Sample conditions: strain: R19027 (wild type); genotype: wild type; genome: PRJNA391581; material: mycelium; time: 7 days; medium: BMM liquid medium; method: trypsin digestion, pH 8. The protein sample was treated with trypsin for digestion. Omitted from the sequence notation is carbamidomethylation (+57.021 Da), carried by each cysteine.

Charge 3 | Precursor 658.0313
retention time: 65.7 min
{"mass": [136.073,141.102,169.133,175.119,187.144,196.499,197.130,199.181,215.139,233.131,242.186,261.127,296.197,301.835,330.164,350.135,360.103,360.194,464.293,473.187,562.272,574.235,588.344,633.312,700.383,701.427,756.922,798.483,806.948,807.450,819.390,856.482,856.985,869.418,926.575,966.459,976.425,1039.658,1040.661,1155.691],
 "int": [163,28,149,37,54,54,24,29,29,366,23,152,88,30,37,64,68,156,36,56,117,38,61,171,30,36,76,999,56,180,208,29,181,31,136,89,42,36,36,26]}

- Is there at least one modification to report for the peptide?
  Modified: yes (oxidation on M1).

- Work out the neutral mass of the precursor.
  1971.072 Da, which is the difference m/z − 1.00728 multiplied by 3.

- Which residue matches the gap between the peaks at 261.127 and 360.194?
  Gap: 99.067 | Match: valine (V) | Residue mass: 99.068

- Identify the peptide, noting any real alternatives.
  M[Oxidation]LVTLDEDLKPLTVNVR
Confidence in the match: 99%

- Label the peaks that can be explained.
  175.119 (y1+) | 588.344 (y5+) | 701.427 (y6+) | 798.483 (y7+) | 926.575 (y8+) | 1039.658 (y9+) | 806.948 (y14++) | 856.482 (y15++) | 261.127 (b2+) | 360.194 (b3+) | 197.130 (b2-CH4SO+) | 296.197 (b3-CH4SO+) | 869.418 (b8-CH4SO+) | 233.131 (a2+) | 187.144 (internal-TL-CO) | 215.139 (internal-TL) | 242.186 (internal-LK) | 330.164 (internal-TLD) | 360.103 (internal-DED) | 473.187 (internal-LDED) | 1040.661 (y9+ M+1)

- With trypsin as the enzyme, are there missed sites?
  No.